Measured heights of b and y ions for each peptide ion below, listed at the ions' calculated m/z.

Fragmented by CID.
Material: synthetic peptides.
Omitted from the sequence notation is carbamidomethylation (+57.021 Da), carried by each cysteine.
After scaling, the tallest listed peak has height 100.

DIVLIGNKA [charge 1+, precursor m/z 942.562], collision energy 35
328.187 60 "b(3)"
332.193 8 "y(3)"
389.214 40 "y(4)"
441.271 100 "b(4)"
502.298 47 "y(5)"
554.355 41 "b(5)"
611.376 18 "b(6)"
615.382 58 "y(6)"
714.451 29 "y(7)"
725.419 15 "b(7)"
827.535 38 "y(8)"
853.514 12 "b(8)"

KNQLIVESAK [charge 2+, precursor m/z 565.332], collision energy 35
218.150 3 "y(2)"
243.145 8 "b(2)"
267.150 1 "y(5)(2+)"
299.190 1 "b(5)(2+)"
305.182 16 "y(3)"
371.204 2 "b(3)"
380.234 1 "y(7)(2+)"
413.245 1 "b(7)(2+)"
434.225 12 "y(4)"
456.761 1 "b(8)(2+)"
484.288 5 "b(4)"
501.285 9 "y(9)(2+)"
533.293 34 "y(5)"
597.372 8 "b(5)"
646.377 21 "y(6)"
696.440 8 "b(6)"
759.461 23 "y(7)"
825.483 13 "b(7)"
887.520 24 "y(8)"
912.515 5 "b(8)"
983.552 13 "b(9)"
1001.563 100 "y(9)"

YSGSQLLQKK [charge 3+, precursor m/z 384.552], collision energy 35
138.108 1 "y(2)(2+)"
147.113 2 "y(1)"
202.137 1 "y(3)(2+)"
251.103 12 "b(2)"
258.679 1 "y(4)(2+)"
275.208 1 "y(2)"
308.124 1 "b(3)"
315.221 1 "y(5)(2+)"
379.250 1 "y(6)(2+)"
395.156 1 "b(4)"
403.266 2 "y(3)"
422.766 2 "y(7)(2+)"
451.277 97 "y(8)(2+)"
494.793 100 "y(9)(2+)"
503.272 1 "b(9)(2+)"
516.350 2 "y(4)"
523.215 1 "b(5)"
629.434 1 "y(5)"
636.299 1 "b(6)"
749.383 1 "b(7)"
757.493 1 "y(6)"
844.525 1 "y(7)"
877.441 1 "b(8)"

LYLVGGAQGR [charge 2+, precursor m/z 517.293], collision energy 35
175.119 1 "y(1)"
232.140 4 "y(2)"
244.632 1 "y(5)(2+)"
273.143 1 "y(6)(2+)"
277.155 41 "b(2)"
322.677 1 "y(7)(2+)"
360.199 6 "y(3)"
379.219 14 "y(8)(2+)"
390.239 41 "b(3)"
431.236 5 "y(4)"
460.751 2 "y(9)(2+)"
488.258 25 "y(5)"
489.307 43 "b(4)"
545.279 100 "y(6)"
546.329 31 "b(5)"
603.350 3 "b(6)"
644.347 57 "y(7)"
674.387 4 "b(7)"
757.432 57 "y(8)"
802.446 4 "b(8)"
859.467 1 "b(9)"
920.495 1 "y(9)"

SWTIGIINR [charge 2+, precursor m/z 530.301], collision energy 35
175.119 2 "y(1)"
258.169 4 "y(4)(2+)"
274.119 48 "b(2)"
289.162 13 "y(2)"
343.221 1 "y(6)(2+)"
375.166 19 "b(3)"
393.745 4 "y(7)(2+)"
402.246 42 "y(3)"
486.785 3 "y(8)(2+)"
488.250 20 "b(4)"
515.330 16 "y(4)"
545.272 5 "b(5)"
572.352 89 "y(5)"
658.356 21 "b(6)"
685.436 37 "y(6)"
771.440 8 "b(7)"
786.483 100 "y(7)"
885.483 3 "b(8)"
972.562 1 "y(8)"

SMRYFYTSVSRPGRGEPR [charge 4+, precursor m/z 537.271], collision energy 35
175.119 11 "y(1)"
188.094 1 "b(3)(2+)"
201.111 1 "y(3)(2+)"
205.450 1 "y(5)(3+)"
219.080 1 "b(2)"
224.458 1 "y(6)(3+)"
269.626 1 "b(4)(2+)"
272.172 100 "y(2)"
336.183 1 "y(6)(2+)"
343.160 3 "b(5)(2+)"
370.876 3 "y(10)(3+)"
375.181 7 "b(3)"
384.709 6 "y(7)(2+)"
399.886 5 "y(11)(3+)"
401.214 3 "y(3)"
424.692 2 "b(6)(2+)"
433.569 5 "y(12)(3+)"
458.236 7 "y(4)"
460.224 4 "b(11)(3+)"
475.215 4 "b(7)(2+)"
487.923 27 "y(13)(3+)"
506.276 10 "y(9)(2+)"
511.582 7 "b(13)(3+)"
518.732 62 "b(8)(2+)"
536.946 1 "y(14)(3+)"
538.244 1 "b(4)"
555.810 4 "y(10)(2+)"
563.616 19 "b(14)(3+)"
568.266 3 "b(9)(2+)"
582.623 18 "b(15)(3+)"
591.301 50 "y(15)(3+)"
599.326 16 "y(11)(2+)"
614.337 9 "y(5)"
643.334 5 "y(16)(3+)"
649.850 10 "y(12)(2+)"
657.988 12 "b(17)(3+)"
685.313 24 "b(5)"
689.832 5 "b(11)(2+)"
731.381 9 "y(13)(2+)"
738.359 2 "b(12)(2+)"
766.869 1 "b(13)(2+)"
768.411 5 "y(7)"
848.376 10 "b(6)"
873.431 1 "b(15)(2+)"
886.447 2 "y(15)(2+)"
949.424 2 "b(7)"
964.498 1 "y(16)(2+)"
986.478 1 "b(17)(2+)"
1011.544 1 "y(9)"
1030.018 1 "y(17)(2+)"
1036.456 2 "b(8)"
1135.524 1 "b(9)"
1222.556 1 "b(10)"
1298.692 1 "y(12)"

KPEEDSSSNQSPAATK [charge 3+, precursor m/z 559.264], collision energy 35
195.621 1 "y(4)(2+)"
226.155 4 "b(2)"
244.147 6 "y(5)(2+)"
248.160 11 "y(2)"
287.663 3 "y(6)(2+)"
300.137 1 "b(5)(2+)"
319.198 5 "y(3)"
343.653 2 "b(6)(2+)"
351.693 7 "y(7)(2+)"
355.198 2 "b(3)"
387.169 1 "b(7)(2+)"
390.235 3 "y(4)"
408.714 22 "y(8)(2+)"
430.685 4 "b(8)(2+)"
452.230 15 "y(9)(2+)"
484.240 2 "b(4)"
487.287 100 "y(5)"
487.707 100 "b(9)(2+)"
495.746 3 "y(10)(2+)"
539.262 4 "y(11)(2+)"
551.736 47 "b(10)(2+)"
574.320 96 "y(6)"
595.252 43 "b(11)(2+)"
599.267 5 "b(5)"
643.778 1 "b(12)(2+)"
661.297 4 "y(13)(2+)"
679.297 4 "b(13)(2+)"
686.299 10 "b(6)"
702.378 40 "y(7)"
714.815 26 "b(14)(2+)"
725.818 15 "y(14)(2+)"
765.339 21 "b(15)(2+)"
773.331 22 "b(7)"
774.345 8 "y(15)(2+)"
816.421 9 "y(8)"
860.363 23 "b(8)"
903.453 2 "y(9)"
974.406 11 "b(9)"
990.485 1 "y(10)"
1077.517 1 "y(11)"
1102.465 1 "b(10)"
1189.497 1 "b(11)"
1321.587 1 "y(13)"

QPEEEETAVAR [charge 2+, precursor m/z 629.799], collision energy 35
226.119 7 "b(2)"
246.156 100 "y(2)"
259.158 26 "y(5)(2+)"
345.224 70 "y(3)"
355.161 6 "b(3)"
388.201 17 "y(7)(2+)"
416.262 54 "y(4)"
484.204 8 "b(4)"
517.243 73 "y(9)(2+)"
517.309 73 "y(5)"
565.770 14 "y(10)(2+)"
613.246 18 "b(5)"
646.352 75 "y(6)"
742.289 2 "b(6)"
775.394 55 "y(7)"
843.337 3 "b(7)"
904.437 30 "y(8)"
914.374 2 "b(8)"
1013.442 2 "b(9)"
1033.480 12 "y(9)"
1084.479 1 "b(10)"
1130.532 27 "y(10)"

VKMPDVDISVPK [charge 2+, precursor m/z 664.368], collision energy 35
228.171 13 "b(2)"
244.166 5 "y(2)"
343.234 1 "y(3)"
359.211 28 "b(3)"
379.226 1 "y(7)(2+)"
430.266 1 "y(4)"
456.264 1 "b(4)"
485.266 2 "y(9)(2+)"
543.350 8 "y(5)"
550.786 23 "y(10)(2+)"
571.291 4 "b(5)"
591.315 1 "b(11)(2+)"
614.834 10 "y(11)(2+)"
658.377 3 "y(6)"
670.359 1 "b(6)"
757.445 6 "y(7)"
785.386 6 "b(7)"
872.472 2 "y(8)"
898.470 1 "b(8)"
969.525 100 "y(9)"
985.502 1 "b(9)"
1084.571 14 "b(10)"
1100.566 57 "y(10)"
1181.623 1 "b(11)"
1228.661 1 "y(11)"

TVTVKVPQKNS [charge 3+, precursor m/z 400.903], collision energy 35
201.123 11 "b(2)"
220.093 1 "y(2)"
238.627 1 "y(4)(2+)"
265.171 1 "b(5)(2+)"
287.153 2 "y(5)(2+)"
302.171 1 "b(3)"
314.705 1 "b(6)(2+)"
336.687 1 "y(6)(2+)"
348.188 1 "y(3)"
363.231 1 "b(7)(2+)"
400.735 1 "y(7)(2+)"
401.239 1 "b(4)"
427.261 1 "b(8)(2+)"
450.269 3 "y(8)(2+)"
476.246 1 "y(4)"
491.308 1 "b(9)(2+)"
500.793 100 "y(9)(2+)"
529.334 1 "b(5)"
548.330 1 "b(10)(2+)"
550.327 1 "y(10)(2+)"
573.299 6 "y(5)"
628.403 1 "b(6)"
672.367 1 "y(6)"
725.456 1 "b(7)"
800.462 1 "y(7)"
853.514 1 "b(8)"
899.531 1 "y(8)"
981.609 1 "b(9)"

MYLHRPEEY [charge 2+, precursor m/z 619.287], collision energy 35
182.081 2 "y(1)"
273.131 1 "b(4)(2+)"
295.111 35 "b(2)"
311.124 3 "y(2)"
351.181 1 "b(5)(2+)"
408.195 16 "b(3)"
415.693 34 "y(6)(2+)"
440.166 1 "y(3)"
464.229 11 "b(7)(2+)"
472.235 83 "y(7)(2+)"
528.750 75 "b(8)(2+)"
537.219 57 "y(4)"
545.254 23 "b(4)"
553.767 32 "y(8)(2+)"
693.320 71 "y(5)"
701.355 56 "b(5)"
798.408 1 "b(6)"
830.379 100 "y(6)"
927.451 7 "b(7)"
943.463 54 "y(7)"
1056.493 4 "b(8)"
1106.526 8 "y(8)"